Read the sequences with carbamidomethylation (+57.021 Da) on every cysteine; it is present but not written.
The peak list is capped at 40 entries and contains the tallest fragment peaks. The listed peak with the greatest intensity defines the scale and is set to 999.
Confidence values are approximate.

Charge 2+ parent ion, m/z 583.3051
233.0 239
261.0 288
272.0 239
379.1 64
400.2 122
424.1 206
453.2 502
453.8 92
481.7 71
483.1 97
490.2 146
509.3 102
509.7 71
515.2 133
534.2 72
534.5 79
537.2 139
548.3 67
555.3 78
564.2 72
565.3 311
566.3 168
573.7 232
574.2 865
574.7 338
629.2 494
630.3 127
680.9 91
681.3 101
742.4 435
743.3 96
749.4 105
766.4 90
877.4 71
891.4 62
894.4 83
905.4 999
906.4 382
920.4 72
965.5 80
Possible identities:
1) FLYLNDQPR (0.99)
Chemical formula: C54H80N14O15
Calculated monoisotopic mass: 1164.5928 Da
Cleavages seen: 7 of 8
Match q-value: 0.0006
Measured neutral mass: 1164.596 Da
Order taken from the database: P8-R9
Fragment annotation: 233.0 is a2, 261.0 is b2, 272.0 is y2, 400.2 is y3, 424.1 is b3, 453.2 is y7 2+, 509.3 is a4, 509.7 is y8 2+, 515.2 is y4, 537.2 is b4, 574.2 is prec-H2O 2+, 629.2 is y5, 630.3 is y5 isotope, 742.4 is y6, 743.3 is y6 isotope, 749.4 is b6-NH3, 766.4 is b6, 877.4 is b7-NH3, 894.4 is b7, 905.4 is y7, 906.4 is y7 isotope

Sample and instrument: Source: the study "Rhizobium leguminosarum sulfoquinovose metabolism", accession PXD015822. This sample is of Rhizobium cf. leguminosarum origin. Conditions of this sample: material: whole cell lysate; treatment: sulfoquinovose. Proteolytic enzyme: trypsin. Instrument used: LTQ Orbitrap Elite. Fragmentation used: CID. Fragment m/z values are accurate only to about 0.5.